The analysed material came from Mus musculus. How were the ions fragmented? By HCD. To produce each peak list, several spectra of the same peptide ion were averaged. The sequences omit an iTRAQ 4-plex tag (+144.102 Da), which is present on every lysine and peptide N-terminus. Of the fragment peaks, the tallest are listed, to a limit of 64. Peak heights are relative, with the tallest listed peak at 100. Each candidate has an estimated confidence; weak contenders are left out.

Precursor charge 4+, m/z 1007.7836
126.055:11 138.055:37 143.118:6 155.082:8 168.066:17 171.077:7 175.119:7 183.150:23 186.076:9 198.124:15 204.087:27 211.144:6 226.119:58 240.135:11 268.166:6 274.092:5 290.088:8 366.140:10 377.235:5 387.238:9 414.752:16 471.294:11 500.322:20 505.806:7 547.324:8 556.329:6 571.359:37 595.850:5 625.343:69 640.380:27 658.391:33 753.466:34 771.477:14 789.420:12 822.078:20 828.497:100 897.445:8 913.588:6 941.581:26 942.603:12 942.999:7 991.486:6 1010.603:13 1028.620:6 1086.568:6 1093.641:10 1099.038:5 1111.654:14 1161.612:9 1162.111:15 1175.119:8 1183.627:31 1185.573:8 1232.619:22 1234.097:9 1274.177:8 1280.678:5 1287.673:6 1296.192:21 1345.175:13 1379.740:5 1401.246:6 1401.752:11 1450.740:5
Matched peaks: 155.082 int PG, 175.119 y1, 183.150 int PI-CO, 198.124 int PQ-CO, 211.144 int PI, 226.119 int PQ, 268.166 int PGL, 387.238 b2, 500.322 b3, 571.359 b4, 625.343 y6, 640.380 b5-H2O, 658.391 b5, 753.466 b6-H2O, 771.477 b6, 822.078 y23+++, 828.497 b7, 913.588 a8, 941.581 b8, 991.486 y18++, 1010.603 b9-H2O, 1028.620 b9, 1086.568 y31+++, 1099.038 y20++, 1111.654 b10-H2O, 1183.627 y23-H3PO4++, 1232.619 y23++, 1296.192 y25-H3PO4++, 1345.175 y25++, 1401.246 y27-H3PO4++, 1401.752 y27-H3PO4++ isotope
Match: LELASLGISTPIPQPGLSQGPTSWLRPPPTS[Phospho]PGPQAR
P(correct): 0.80
Alternatives: LELASLGISTPIPQPGLSQGPTSWLRPPPT[Phospho]SPGPQAR (confidence 0.05)
Protein: TSC22 domain family protein 4 (Tsc22d4, Q9EQN3)